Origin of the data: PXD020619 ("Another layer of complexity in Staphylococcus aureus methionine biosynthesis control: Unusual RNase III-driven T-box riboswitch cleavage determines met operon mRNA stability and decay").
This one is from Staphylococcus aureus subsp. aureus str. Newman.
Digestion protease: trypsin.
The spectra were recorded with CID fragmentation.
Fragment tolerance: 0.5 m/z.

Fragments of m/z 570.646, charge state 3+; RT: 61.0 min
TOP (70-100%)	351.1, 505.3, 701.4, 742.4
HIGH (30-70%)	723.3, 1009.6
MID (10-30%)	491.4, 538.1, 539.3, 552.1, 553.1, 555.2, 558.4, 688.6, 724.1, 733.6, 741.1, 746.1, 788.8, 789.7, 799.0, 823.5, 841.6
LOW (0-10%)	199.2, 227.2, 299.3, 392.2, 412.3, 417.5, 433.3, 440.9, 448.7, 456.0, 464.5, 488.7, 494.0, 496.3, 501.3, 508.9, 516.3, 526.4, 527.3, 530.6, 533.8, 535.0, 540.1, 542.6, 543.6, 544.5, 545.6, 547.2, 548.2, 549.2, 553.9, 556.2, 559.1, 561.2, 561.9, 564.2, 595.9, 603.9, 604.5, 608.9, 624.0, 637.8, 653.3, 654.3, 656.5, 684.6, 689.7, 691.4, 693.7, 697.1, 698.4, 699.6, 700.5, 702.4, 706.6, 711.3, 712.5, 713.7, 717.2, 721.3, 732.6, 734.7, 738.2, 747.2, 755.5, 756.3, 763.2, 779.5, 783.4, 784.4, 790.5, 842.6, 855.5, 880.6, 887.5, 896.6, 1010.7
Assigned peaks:
701.4	y6
494.0	y13^3+
700.5	b6
896.6	b8 +VP
1009.6	b9 +I
505.3	b9^2+
351.1	b6^2+ or y6^2+
702.4	y6 isotope
Interpretation: MVNNKIVPIDPINDK (less likely)
Neutral mass: 1708.916 Da